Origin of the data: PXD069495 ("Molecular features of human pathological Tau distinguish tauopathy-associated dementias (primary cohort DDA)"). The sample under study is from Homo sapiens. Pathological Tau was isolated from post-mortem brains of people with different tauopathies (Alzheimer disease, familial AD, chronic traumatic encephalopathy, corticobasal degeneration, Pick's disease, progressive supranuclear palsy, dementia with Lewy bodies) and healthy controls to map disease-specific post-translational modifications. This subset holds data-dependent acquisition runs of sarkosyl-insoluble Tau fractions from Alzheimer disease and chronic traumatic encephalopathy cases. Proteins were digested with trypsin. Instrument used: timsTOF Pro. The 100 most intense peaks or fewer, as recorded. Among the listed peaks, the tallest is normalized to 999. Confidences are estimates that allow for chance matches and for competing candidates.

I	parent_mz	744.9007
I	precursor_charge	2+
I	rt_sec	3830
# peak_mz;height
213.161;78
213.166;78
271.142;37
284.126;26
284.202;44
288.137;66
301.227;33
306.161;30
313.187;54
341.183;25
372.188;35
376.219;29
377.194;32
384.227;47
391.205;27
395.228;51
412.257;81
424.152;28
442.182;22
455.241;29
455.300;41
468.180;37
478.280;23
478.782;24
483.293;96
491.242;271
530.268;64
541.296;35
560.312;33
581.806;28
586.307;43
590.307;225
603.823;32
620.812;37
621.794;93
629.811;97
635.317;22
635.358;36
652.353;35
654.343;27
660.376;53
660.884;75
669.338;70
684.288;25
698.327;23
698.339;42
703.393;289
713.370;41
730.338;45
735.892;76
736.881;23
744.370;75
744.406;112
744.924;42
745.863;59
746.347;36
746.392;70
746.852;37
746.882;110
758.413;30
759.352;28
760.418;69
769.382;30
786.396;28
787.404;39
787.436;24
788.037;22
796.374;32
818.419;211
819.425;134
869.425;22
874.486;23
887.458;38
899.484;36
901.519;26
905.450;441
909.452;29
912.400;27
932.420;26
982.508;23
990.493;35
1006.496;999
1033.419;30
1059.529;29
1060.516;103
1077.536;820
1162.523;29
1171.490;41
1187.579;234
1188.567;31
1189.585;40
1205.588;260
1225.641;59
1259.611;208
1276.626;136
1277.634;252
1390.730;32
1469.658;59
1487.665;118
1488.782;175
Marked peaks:
306.161	y2
377.194	y3
491.242	y4
590.307	y5
703.393	y6
818.419	y7
905.450	y8
1006.496	y9
1077.536	y10
1205.588	y11
1276.626	y12
213.161	b2
284.202	b3
412.257	b4
483.293	b5
786.396	b8
899.484	b9
887.458	y8-H2O
1059.529	y10-H2O
1060.516	y10-NH3
530.268	y10-H2O^2
1187.579	y11-H2O
1188.567	y11-NH3
1259.611	y12-NH3
629.811	y12-H2O^2
395.228	b4-NH3
654.343	b7-NH3
769.382	b8-NH3
455.300	a5
735.892	precursor-H2O^2
1488.782	precursor
271.142	AQA internal
313.187	LAQ internal
372.188	AQAT internal
384.227	LAQA internal
819.425	y7 M+1
Plausible peptides:
* VLAQATSDLVNAMR	99%
Modifications: none
Formula: C62H109N19O21S
Precursor mass error: +6.9 ppm
Bond coverage: 11 of 13
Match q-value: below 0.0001
Species: Homo sapiens